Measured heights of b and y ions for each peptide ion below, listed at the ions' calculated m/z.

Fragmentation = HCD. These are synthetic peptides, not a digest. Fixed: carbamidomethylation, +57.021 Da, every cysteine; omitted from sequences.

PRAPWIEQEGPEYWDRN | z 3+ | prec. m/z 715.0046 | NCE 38
133.061|6 = y1; 254.161|23 = b2; 289.162|41 = y2; 304.669|17 = b5^2; 325.198|17 = b3
361.211|6 = b6^2; 404.189|23 = y3; 422.251|5 = b4; 425.732|8 = b7^2; 489.761|4 = b8^2
490.217|10 = y7^2; 590.268|49 = y4; 608.330|100 = b5; 721.414|50 = b6; 753.331|57 = y5
850.457|51 = b7; 882.374|23 = y6; 978.516|13 = b8; 979.427|36 = y7; 1036.448|51 = y8
1107.558|10 = b9; 1164.580|14 = b10; 1165.491|19 = y9; 1293.549|6 = y10; 1390.675|2 = b12
1422.592|4 = y11

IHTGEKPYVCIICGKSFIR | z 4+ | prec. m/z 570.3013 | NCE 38
175.119|31 = y1; 251.150|76 = b2; 288.203|6 = y2; 352.198|5 = b3; 354.214|4 = y6^2
434.229|23 = y7^2; 435.271|9 = y3; 463.740|4 = b8^2; 490.771|14 = y8^2; 513.274|4 = b9^2
522.303|54 = y4; 538.262|7 = b5; 547.313|8 = y9^2; 580.981|3 = y14^3; 593.290|12 = b10^2
627.328|24 = y10^2; 649.832|3 = b11^2; 650.398|10 = y5; 666.357|4 = b6; 676.685|6 = y17^3
676.862|16 = y11^2; 706.374|3 = b12^2; 707.420|62 = y6; 758.394|8 = y12^2; 806.921|22 = y13^2
867.451|100 = y7; 980.535|58 = y8; 1093.619|19 = y9; 1253.649|18 = y10; 1352.718|7 = y11
1515.781|3 = y12

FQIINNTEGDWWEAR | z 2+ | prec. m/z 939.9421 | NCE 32
175.119|10 = y1; 246.156|11 = y2; 276.134|100 = b2; 375.199|7 = y3; 389.218|30 = b3
502.302|3 = b4; 561.278|10 = y4; 747.357|32 = y5; 862.384|3 = y6; 919.406|21 = y7
1048.448|17 = y8; 1149.496|17 = y9; 1263.539|15 = y10; 1377.582|39 = y11; 1490.666|22 = y12
1603.750|10 = y13

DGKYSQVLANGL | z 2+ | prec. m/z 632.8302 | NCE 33
132.102|50 = y1; 173.056|3 = b2; 189.123|90 = y2; 301.151|29 = b3; 303.166|58 = y3
340.156|18 = b6^2; 374.203|11 = y4; 389.690|24 = b7^2; 464.214|39 = b4; 481.751|6 = b9^2
487.287|16 = y5; 551.246|19 = b5; 567.283|20 = b11^2; 586.356|4 = y6; 679.305|56 = b6
778.373|100 = b7; 891.457|33 = b8; 962.494|19 = b9; 1076.537|7 = b10; 1133.559|4 = b11

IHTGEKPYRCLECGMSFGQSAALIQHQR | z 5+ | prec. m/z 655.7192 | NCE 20
175.119|5 = y1; 251.150|25 = b2; 303.178|5 = y2; 397.735|5 = y6^2; 433.254|8 = y7^2
440.236|11 = y3; 452.577|15 = y12^3; 468.772|3 = y8^2; 481.588|13 = y13^3; 495.582|5 = b12^3
512.288|33 = y9^2; 538.262|7 = b5; 544.275|5 = y15^3; 548.926|11 = b13^3; 567.933|18 = b14^3
576.318|15 = y10^2; 597.619|7 = y16^3; 604.828|96 = y11^2; 611.613|24 = b15^3; 640.624|23 = b16^3
640.633|23 = y17^3; 678.363|63 = y12^2; 681.379|10 = y5; 689.646|7 = b17^3; 708.654|9 = b18^3
721.879|100 = y13^2; 742.869|10 = b12^2; 751.340|12 = b19^3; 787.399|11 = y14^2; 815.910|14 = y15^2
822.885|4 = b13^2; 827.708|8 = b22^3; 851.395|31 = b14^2; 870.411|11 = y22^3; 895.925|8 = y16^2
916.916|14 = b15^2; 960.432|16 = b16^2; 960.446|16 = y17^2; 1033.966|4 = b17^2

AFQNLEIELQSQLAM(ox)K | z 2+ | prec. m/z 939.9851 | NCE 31
147.113|12 = y1; 219.113|34 = b2; 294.148|49 = y2; 347.171|46 = b3; 365.185|65 = y3
461.214|41 = b4; 478.269|44 = y4; 574.298|62 = b5; 606.328|18 = y5; 693.360|68 = y6
703.341|23 = b6; 816.425|10 = b7; 821.419|41 = y7; 934.503|50 = y8; 945.468|11 = b8
1063.545|100 = y9; 1176.629|84 = y10; 1186.610|9 = b10; 1305.672|81 = y11; 1418.756|23 = y12
1532.799|28 = y13

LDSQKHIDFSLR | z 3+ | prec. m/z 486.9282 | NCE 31
175.119|19 = y1; 229.118|24 = b2; 288.203|9 = y2; 355.185|6 = b6^2; 375.235|8 = y3
375.711|2 = y6^2; 411.727|2 = b7^2; 444.240|19 = y7^2; 469.241|7 = b8^2; 508.288|16 = y8^2
522.303|31 = y4; 572.304|16 = b5; 572.317|16 = y9^2; 615.833|71 = y10^2; 637.330|42 = y5
673.347|100 = y11^2; 709.363|9 = b6; 750.414|23 = y6; 887.473|30 = y7; 1015.568|5 = y8

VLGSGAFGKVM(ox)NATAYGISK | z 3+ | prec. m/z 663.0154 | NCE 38
147.113|35 = y1; 213.160|61 = b2; 234.145|100 = y2; 270.181|17 = b3; 347.229|14 = y3
357.213|2 = b4; 404.250|47 = y4; 414.235|2 = b5; 485.272|2 = b6; 567.314|33 = y5
638.351|23 = y6; 649.842|6 = y12^2; 678.353|9 = y13^2; 739.398|26 = y7; 751.887|8 = y14^2
787.406|8 = y15^2; 810.436|11 = y8; 859.433|4 = y17^2; 887.943|7 = y18^2; 924.479|15 = y9
1071.514|10 = y10; 1170.582|10 = y11

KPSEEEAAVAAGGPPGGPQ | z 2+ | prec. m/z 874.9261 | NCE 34
147.076|2 = y1; 226.155|4 = b2; 244.129|38 = y2; 301.151|10 = y3; 313.187|2 = b3
358.172|2 = y4; 442.230|2 = b4; 455.225|33 = y5; 471.232|3 = b9^2; 506.751|3 = b10^2
542.269|2 = b11^2; 552.278|100 = y6; 570.780|2 = b12^2; 571.272|4 = b5; 609.299|11 = y7
647.817|1 = b14^2; 666.321|5 = y8; 700.315|5 = b6; 737.358|3 = y9; 771.352|9 = b7
808.395|5 = y10; 842.389|20 = b8; 941.457|21 = b9; 1012.495|13 = b10; 1083.532|9 = b11
1140.553|5 = b12; 1197.575|30 = b13; 1294.627|3 = b14; 1448.702|2 = b16; 1505.723|6 = b17